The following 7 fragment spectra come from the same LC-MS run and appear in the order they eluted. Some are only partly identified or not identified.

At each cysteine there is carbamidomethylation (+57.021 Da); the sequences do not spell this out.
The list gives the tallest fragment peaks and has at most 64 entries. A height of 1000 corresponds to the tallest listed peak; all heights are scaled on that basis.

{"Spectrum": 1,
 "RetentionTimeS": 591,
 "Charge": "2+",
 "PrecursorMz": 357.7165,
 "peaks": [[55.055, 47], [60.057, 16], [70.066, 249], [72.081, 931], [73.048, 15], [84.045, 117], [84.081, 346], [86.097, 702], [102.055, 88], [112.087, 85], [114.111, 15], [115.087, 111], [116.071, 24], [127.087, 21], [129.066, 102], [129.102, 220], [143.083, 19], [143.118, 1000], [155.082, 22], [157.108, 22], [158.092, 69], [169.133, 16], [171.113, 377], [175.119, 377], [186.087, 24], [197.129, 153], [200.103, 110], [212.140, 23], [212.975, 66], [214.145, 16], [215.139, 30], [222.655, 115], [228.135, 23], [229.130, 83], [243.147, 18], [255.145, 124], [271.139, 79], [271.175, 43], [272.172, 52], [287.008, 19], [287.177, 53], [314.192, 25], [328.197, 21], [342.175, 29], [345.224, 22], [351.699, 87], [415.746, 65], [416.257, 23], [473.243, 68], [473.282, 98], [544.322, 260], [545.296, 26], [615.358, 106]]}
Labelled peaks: 72.081 (imm. V); 112.087 (imm. R-NH3); 115.087 (int AA-CO); 129.066 (int AG); 143.083 (int AA); 143.118 (a2); 157.108 (y1-H2O); 158.092 (y1-NH3); 171.113 (b2); 175.119 (y1); 200.103 (int AAG); 228.135 (int GAV); 229.130 (y2-NH3); 271.139 (int AAGA); 328.197 (y3-NH3); 345.224 (y3); 416.257 (y4); 473.282 (y5); 544.322 (y6); 615.358 (y7)
Call: VAAGAVAR
How sure: 95%

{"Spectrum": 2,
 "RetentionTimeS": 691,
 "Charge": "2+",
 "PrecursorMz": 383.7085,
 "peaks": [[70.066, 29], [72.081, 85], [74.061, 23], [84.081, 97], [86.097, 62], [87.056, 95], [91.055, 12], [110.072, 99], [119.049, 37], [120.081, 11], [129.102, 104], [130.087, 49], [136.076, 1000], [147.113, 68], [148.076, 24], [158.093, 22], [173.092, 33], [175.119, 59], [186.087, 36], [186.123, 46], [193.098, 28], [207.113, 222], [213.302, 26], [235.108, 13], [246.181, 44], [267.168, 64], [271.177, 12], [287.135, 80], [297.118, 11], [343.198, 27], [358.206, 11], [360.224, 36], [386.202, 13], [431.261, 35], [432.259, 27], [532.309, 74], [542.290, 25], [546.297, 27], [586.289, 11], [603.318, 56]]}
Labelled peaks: 72.081 (imm. V); 74.061 (imm. T); 84.081 (imm. K-NH3); 87.056 (imm. N); 129.102 (y1-H2O); 130.087 (y1-NH3); 136.076 (imm. Y); 147.113 (y1); 158.093 (int AN-CO); 173.092 (int TA); 186.087 (int AN); 207.113 (a2); 235.108 (b2); 246.181 (y2); 287.135 (int TAN); 343.198 (y3-NH3); 360.224 (y3); 386.202 (int TANV); 431.261 (y4); 532.309 (y5)
Call: AYTANVK
How sure: 85%

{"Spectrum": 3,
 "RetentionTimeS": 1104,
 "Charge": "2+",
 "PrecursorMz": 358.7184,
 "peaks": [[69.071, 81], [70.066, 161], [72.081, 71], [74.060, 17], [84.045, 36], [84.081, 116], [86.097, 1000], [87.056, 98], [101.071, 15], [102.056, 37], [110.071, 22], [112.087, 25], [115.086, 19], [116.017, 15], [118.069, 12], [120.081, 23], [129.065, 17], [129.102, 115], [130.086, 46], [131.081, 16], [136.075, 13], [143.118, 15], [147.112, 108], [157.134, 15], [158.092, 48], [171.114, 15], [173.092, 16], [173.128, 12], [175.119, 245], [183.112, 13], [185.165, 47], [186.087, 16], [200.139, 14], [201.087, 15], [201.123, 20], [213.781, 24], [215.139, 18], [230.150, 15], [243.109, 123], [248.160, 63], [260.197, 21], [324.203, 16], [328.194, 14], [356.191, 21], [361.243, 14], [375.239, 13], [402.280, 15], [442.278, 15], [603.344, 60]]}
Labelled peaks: 74.060 (imm. T); 84.081 (imm. K-NH3); 86.097 (imm. L/I); 87.056 (imm. N); 101.071 (a2); 129.065 (b2); 129.102 (y1-H2O); 130.086 (y1-NH3); 147.112 (y1); 158.092 (int AN-CO); 186.087 (int AN); 215.139 (int IT); 243.109 (b3); 260.197 (y2); 328.194 (a4); 356.191 (b4); 361.243 (y3)
Call: GANITIK
How sure: 60%

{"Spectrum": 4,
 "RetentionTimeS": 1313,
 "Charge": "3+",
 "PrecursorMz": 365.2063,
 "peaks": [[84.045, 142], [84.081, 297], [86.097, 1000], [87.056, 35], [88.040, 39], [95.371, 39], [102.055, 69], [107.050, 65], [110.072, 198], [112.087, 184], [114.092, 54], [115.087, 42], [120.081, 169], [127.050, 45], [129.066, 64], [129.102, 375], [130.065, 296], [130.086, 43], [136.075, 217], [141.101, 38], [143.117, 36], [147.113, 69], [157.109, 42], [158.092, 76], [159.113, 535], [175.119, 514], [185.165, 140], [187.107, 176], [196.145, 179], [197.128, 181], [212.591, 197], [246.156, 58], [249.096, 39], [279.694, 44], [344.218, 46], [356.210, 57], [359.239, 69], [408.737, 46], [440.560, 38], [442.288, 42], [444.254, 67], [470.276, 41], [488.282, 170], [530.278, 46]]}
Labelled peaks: none made
Call: unknown

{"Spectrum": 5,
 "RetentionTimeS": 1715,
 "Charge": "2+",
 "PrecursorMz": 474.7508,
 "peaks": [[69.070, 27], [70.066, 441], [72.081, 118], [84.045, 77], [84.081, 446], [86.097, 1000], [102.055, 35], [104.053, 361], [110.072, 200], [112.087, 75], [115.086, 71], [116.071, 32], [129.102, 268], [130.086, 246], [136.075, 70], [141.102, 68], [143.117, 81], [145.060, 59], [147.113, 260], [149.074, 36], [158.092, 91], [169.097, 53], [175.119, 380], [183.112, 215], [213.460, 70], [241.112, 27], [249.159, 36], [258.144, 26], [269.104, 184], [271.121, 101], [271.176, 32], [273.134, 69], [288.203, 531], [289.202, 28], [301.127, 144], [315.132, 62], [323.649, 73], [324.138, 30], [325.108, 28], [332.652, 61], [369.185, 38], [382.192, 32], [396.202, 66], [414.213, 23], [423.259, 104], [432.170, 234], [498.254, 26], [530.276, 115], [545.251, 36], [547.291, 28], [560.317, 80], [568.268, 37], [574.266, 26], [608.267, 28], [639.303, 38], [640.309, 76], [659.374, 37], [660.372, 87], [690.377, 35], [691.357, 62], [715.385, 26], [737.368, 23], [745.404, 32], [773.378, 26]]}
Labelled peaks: 84.081 (imm. K-NH3); 86.097 (imm. L/I); 104.053 (imm. M); 110.072 (imm. H); 129.102 (y1-H2O); 130.086 (y1-NH3); 136.075 (imm. Y); 145.060 (b2); 147.113 (y1); 258.144 (b3); 382.192 (int IMH); 414.213 (int HYI); 423.259 (y3); 432.170 (int MHY); 545.251 (int IMHY); 560.317 (y4); 691.357 (y5)
Call: SGIMHYIK
How sure: 60%

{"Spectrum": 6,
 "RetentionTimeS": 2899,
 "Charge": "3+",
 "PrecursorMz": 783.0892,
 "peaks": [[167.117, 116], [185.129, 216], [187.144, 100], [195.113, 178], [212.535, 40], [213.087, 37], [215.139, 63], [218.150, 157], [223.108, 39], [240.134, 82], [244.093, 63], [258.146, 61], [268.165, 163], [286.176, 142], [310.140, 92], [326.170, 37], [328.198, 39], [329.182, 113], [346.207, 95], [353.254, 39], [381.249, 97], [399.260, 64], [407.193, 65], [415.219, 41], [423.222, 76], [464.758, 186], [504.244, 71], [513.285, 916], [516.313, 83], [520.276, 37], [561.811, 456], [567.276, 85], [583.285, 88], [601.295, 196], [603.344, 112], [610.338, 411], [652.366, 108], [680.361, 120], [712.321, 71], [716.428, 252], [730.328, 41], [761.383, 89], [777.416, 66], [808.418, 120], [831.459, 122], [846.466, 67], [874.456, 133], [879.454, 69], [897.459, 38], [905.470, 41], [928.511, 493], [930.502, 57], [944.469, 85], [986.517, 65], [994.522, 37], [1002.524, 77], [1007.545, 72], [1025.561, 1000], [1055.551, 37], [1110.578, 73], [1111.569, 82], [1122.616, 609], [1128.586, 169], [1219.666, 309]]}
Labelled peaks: none made
Call: unidentified

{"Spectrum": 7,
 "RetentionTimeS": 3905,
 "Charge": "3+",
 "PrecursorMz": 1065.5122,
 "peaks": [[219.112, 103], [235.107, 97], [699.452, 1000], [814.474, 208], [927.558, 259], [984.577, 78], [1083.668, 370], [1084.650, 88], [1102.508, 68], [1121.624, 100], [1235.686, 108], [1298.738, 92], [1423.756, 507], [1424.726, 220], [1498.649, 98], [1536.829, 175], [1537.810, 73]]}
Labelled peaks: none made
Call: no reliable match

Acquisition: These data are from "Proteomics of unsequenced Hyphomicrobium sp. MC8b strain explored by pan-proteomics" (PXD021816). Biological source: Hyphomicrobium sp. MC8b. Experimental condition: strain: MC8b; material: cells; medium: mineral minimal medium; time: exponential phase; genome: PRJEB40967. Proteins were cut into peptides with trypsin. For these measurements the instrument was Q Exactive HF.